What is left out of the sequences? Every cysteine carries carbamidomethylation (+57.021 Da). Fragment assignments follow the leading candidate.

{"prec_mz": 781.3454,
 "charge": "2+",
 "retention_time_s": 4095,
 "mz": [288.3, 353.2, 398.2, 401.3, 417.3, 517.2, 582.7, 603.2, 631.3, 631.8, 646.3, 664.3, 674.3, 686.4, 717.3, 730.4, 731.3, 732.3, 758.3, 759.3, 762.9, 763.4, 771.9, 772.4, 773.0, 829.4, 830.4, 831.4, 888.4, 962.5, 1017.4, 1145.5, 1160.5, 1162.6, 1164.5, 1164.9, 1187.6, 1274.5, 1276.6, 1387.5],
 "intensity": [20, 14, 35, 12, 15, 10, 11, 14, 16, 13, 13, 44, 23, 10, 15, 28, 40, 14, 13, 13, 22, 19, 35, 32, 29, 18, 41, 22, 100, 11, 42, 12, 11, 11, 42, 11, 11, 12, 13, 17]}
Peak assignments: y2 at 288.3 | y3 at 417.3 | y5 at 603.2 | y6 at 717.3 | y7 at 831.4 | y8 at 888.4 | y9 at 1017.4 | y10 at 1164.5 | y10 2+ at 582.7 | y11 2+ at 664.3 | b3 at 398.2 | b5 at 674.3 | b6 at 731.3 | b10 at 1145.5 | b11 at 1274.5 | b12 at 1387.5 | a4 at 517.2 | a5 at 646.3 | p-H2O 2+ at 771.9 | b6 isotope at 732.3
Candidates:
* AYYFEGNNGEEIR [99%]
Modified residues: none
Molecular formula: C69H96N18O24
Calculated monoisotopic mass: 1560.6845 Da
Precursor error: -5.3 ppm
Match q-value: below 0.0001
Source protein: Elongation factor G, mitochondrial (AB1Y20_004918, A0AB34J0I7)
Taxon: Prymnesium parvum
Observed mass: 1560.676 Da

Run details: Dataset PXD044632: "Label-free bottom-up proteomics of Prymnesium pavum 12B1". Organism of origin: Prymnesium parvum. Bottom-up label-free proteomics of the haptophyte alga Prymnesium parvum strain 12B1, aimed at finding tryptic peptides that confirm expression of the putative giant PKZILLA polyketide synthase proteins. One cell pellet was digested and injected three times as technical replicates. Conditions of this sample: strain: 12B1; material: lyophilized cell pellet; extract: tryptic peptides (urea/SDS lysate). Proteins were proteolysed with trypsin. Mass spectrometer: Orbitrap Fusion. Fragmentation method: CID. Fragments were measured at unit resolution, so match them within 0.5 m/z.